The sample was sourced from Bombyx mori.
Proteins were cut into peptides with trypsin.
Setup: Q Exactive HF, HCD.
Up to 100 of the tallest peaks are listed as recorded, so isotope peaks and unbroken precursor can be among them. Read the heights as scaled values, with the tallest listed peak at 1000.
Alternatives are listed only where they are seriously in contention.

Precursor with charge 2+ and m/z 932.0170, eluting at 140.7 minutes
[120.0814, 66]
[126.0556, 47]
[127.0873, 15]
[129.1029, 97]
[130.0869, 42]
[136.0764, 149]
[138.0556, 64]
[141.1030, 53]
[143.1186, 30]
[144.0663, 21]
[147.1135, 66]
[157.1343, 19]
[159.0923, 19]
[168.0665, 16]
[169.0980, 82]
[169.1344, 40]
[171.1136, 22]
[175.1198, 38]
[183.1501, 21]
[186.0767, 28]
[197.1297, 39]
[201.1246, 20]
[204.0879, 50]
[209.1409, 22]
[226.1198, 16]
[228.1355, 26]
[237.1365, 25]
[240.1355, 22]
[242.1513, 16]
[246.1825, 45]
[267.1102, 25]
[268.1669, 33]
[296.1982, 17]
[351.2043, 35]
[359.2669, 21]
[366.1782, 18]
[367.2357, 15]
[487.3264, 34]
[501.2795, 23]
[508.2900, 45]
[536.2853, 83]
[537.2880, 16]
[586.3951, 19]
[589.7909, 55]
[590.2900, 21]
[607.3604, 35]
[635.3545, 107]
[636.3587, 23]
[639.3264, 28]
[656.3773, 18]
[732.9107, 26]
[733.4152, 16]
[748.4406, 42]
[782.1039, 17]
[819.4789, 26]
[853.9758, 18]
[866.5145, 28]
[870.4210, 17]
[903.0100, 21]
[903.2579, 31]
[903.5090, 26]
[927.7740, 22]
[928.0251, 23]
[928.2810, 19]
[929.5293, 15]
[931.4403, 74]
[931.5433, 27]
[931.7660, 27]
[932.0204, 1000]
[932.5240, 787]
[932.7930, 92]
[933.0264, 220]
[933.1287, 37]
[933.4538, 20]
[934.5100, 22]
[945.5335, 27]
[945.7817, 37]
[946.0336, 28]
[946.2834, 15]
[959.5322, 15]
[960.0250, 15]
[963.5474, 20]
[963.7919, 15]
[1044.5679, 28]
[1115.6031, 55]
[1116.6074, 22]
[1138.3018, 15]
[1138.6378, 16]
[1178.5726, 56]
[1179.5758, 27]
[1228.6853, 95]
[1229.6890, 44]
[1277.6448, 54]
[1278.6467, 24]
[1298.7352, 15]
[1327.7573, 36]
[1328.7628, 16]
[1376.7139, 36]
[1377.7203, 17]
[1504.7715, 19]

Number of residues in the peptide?
It contains 17 residues.

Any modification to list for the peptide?
No, there is none to report.

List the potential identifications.
  VGIEHVLADEDVVQIVK: very strong, 99%

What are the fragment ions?
147.1135 = y1, 246.1825 = y2, 359.2669 = y3, 487.3264 = y4, 586.3951 = y5, 929.5293 = y8, 1044.5679 = y9, 1115.6031 = y10, 1228.6853 = y11, 1327.7573 = y12, 732.9107 = y13++, 853.9758 = y15++, 536.2853 = b5, 635.3545 = b6, 748.4406 = b7, 819.4789 = b8, 934.5100 = b9, 1178.5726 = b11, 589.7909 = b11++, 1277.6448 = b12, 639.3264 = b12++, 1376.7139 = b13, 1504.7715 = b14, 130.0869 = y1-NH3, 129.1029 = a2, 508.2900 = a5, 607.3604 = a6, 932.0204 = parent++, 366.1782 = int(EHV), 537.2880 = b5 isotope, 590.2900 = b11++ isotope, 636.3587 = b6 isotope, 733.4152 = y13++ isotope, 932.5240 = parent++ isotope, 933.0264 = parent++ 2nd isotope, 1116.6074 = y10 isotope, 1179.5758 = b11 isotope, 1229.6890 = y11 isotope, 1278.6467 = b12 isotope, 1328.7628 = y12 isotope, 1377.7203 = b13 isotope

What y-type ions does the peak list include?
y1, y2, y3, y4, y5, y8, y9, y10, y11, y12, y13 and y15.